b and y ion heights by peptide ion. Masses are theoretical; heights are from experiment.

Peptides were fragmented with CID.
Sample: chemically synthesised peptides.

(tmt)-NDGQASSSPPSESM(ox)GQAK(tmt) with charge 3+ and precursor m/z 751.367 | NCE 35
376.276,0.11 y1
433.734,0.04 y6²⁺
447.313,0.12 y2
459.240,0.02 b2
498.255,0.02 y7²⁺
541.771,0.01 y8²⁺
575.371,0.03 y3
632.393,0.09 y4
638.824,1.00 y10²⁺
644.320,0.04 b4
682.340,0.14 y11²⁺
715.357,0.08 b5
725.856,0.03 y12²⁺
769.372,0.04 y13²⁺
779.428,0.03 y5
802.389,0.08 b6
804.890,0.01 y14²⁺
866.460,0.08 y6
889.421,0.07 b7
976.453,0.54 b8
1073.506,0.01 b9
1082.535,0.01 y8
1179.588,0.03 y9
1257.591,0.01 b11
1276.641,0.04 y10
1386.633,0.02 b12

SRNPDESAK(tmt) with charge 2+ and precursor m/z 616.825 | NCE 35
228.122,0.02 b4²⁺
244.140,0.11 b2
358.183,0.21 b3
376.276,0.36 y1
389.711,0.01 y5²⁺
393.672,0.01 b7²⁺
429.191,0.02 b8²⁺
438.237,0.16 y6²⁺
447.313,0.20 y2
495.259,0.06 y7²⁺
534.345,0.57 y3
570.263,1.00 b5
573.309,0.24 y8²⁺
663.387,0.93 y4
699.306,0.28 b6
778.414,0.03 y5
786.338,0.03 b7
857.375,0.11 b8
875.467,0.59 y6
989.510,0.21 y7

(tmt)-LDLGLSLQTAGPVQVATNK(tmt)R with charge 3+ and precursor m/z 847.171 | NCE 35
343.254,0.05 b1
458.281,0.49 b2
459.290,0.13 y6²⁺
523.319,0.05 y7²⁺
532.377,0.03 y2
571.365,0.15 b3
621.380,0.26 y9²⁺
628.387,0.18 b4
646.420,0.05 y3
649.891,0.46 y10²⁺
685.409,0.18 y11²⁺
735.933,0.15 y12²⁺
741.471,0.26 b5
747.467,0.13 y4
799.962,0.21 y13²⁺
818.505,0.69 y5
828.503,1.00 b6
856.504,0.10 y14²⁺
900.020,0.28 y15²⁺
917.573,0.13 y6
941.587,0.15 b7
956.562,0.15 y16²⁺
985.073,0.36 y17²⁺
1041.615,0.87 y18²⁺
1045.632,0.15 y7
1069.646,0.23 b8
1099.129,0.38 y19²⁺
1144.700,0.05 y8
1170.693,0.05 b9
1183.196,0.23 b19²⁺
1241.730,0.28 b10
1298.774,0.41 y10
1369.811,0.05 y11
1470.859,0.08 y12
1494.873,0.03 b13

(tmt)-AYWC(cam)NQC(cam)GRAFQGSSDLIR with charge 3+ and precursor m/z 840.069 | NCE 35
301.207,0.07 b1
345.693,0.03 y6²⁺
401.287,0.41 y3
464.271,0.13 b2
516.314,0.02 y4
603.346,0.10 y5
625.336,0.05 y11²⁺
650.350,0.11 b3
653.847,0.03 y12²⁺
690.378,0.05 y6
713.321,0.18 b9²⁺
733.862,0.08 y13²⁺
747.400,0.18 y7
748.840,0.11 b10²⁺
797.891,0.18 y14²⁺
810.381,0.33 b4
822.374,0.39 b11²⁺
854.913,0.05 y15²⁺
875.458,0.08 y8
886.403,0.18 b12²⁺
914.914,0.07 b13²⁺
924.424,0.11 b5
934.928,0.15 y16²⁺
958.430,0.10 b14²⁺
1001.946,0.07 b15²⁺
1022.527,0.15 y9
1027.968,0.26 y17²⁺
1052.482,0.10 b6
1059.460,1.00 b16²⁺
1093.564,0.18 y10
1109.500,0.51 y18²⁺
1116.002,0.54 b17²⁺
1172.544,0.61 b18²⁺
1212.513,0.05 b7
1269.534,0.03 b8

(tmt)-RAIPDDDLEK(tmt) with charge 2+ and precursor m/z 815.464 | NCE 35
376.276,0.29 y1
386.271,0.12 b1
457.308,0.08 b2
505.318,0.07 y2
506.767,0.02 b7²⁺
570.393,0.24 b3
618.402,0.99 y3
627.830,0.03 b9²⁺
667.445,0.01 b4
733.429,1.00 y4
782.472,0.92 b5
848.456,0.67 y5
897.499,0.97 b6
963.483,0.02 y6
1012.526,0.76 b7
1060.536,0.34 y7
1125.610,0.04 b8
1173.620,0.06 y8
1244.657,0.18 y9
1254.653,0.23 b9